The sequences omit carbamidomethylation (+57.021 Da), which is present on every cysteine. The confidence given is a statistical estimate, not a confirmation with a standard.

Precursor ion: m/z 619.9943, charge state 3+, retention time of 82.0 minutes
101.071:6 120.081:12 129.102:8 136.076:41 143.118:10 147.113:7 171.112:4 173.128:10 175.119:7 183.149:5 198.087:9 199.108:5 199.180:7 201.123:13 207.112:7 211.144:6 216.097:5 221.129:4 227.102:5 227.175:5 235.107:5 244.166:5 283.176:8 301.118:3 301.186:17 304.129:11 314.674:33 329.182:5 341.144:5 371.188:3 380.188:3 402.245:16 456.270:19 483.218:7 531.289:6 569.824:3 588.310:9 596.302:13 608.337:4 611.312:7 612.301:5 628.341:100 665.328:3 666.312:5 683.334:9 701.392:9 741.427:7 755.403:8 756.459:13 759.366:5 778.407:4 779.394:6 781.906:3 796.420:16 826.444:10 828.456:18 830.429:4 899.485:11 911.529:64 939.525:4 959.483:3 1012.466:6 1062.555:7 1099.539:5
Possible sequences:
- LSPENAAIYASLPEGVAR - almost certain
PTMs: none
Molecular formula: C82H132N22O27
Bond coverage: 11 of 17
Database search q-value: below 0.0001
Protein: Pyrophosphate--fructose 6-phosphate 1-phosphotransferase (pfp, A0A414LLC1)
Position in protein: 351-368
Residues the ladder does not order: L1-S2, P3-A6, G15-A17
Fragment annotation:
101.071 6 unassigned
120.081 12 unassigned
129.102 8 unassigned
136.076 41 Imm-Y
143.118 10 VA-CO internal
147.113 7 unassigned
171.112 4 VA internal
173.128 10 a2
175.119 7 y1
183.149 5 LP-CO internal
198.087 9 unassigned
199.108 5 PE-CO internal
199.180 7 unassigned
201.123 13 b2
207.112 7 YA-CO internal
211.144 6 LP internal
216.097 5 unassigned
221.129 4 unassigned
227.102 5 PE internal
227.175 5 unassigned
235.107 5 YA internal
244.166 5 unassigned
283.176 8 unassigned
301.118 3 unassigned
301.186 17 unassigned
304.129 11 unassigned
314.674 33 y6++
329.182 5 unassigned
341.144 5 PEN internal
371.188 3 unassigned
380.188 3 unassigned
402.245 16 y4
456.270 19 unassigned
483.218 7 PENAA internal
531.289 6 y5
569.824 3 unassigned
588.310 9 unassigned
596.302 13 PENAAI internal
608.337 4 unassigned
611.312 7 y6-NH3
612.301 5 b6
628.341 100 y6
665.328 3 b7-H2O
666.312 5 b7-NH3
683.334 9 b7
701.392 9 unassigned
741.427 7 y7
755.403 8 unassigned
756.459 13 unassigned
759.366 5 unassigned
778.407 4 b8-H2O
779.394 6 b8-NH3
781.906 3 unassigned
796.420 16 b8
826.444 10 unassigned
828.456 18 y8
830.429 4 unassigned
899.485 11 unassigned
911.529 64 unassigned
939.525 4 unassigned
959.483 3 b9
1012.466 6 unassigned
1062.555 7 y10
1099.539 5 b11-H2O
Probably co-isolated: GTGIPLIADGGLR, charge 2, m/z 620.36; its peaks: 216.097 -> b3, 329.182 -> b4, 588.310 -> y6, 701.392 -> y7, 911.529 -> y9

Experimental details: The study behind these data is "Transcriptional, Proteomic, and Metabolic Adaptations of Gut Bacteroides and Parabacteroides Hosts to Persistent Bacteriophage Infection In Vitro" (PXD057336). Proteins were subjected to digestion with trypsin. Fragment spectra were generated by HCD and measured on Orbitrap Exploris 480.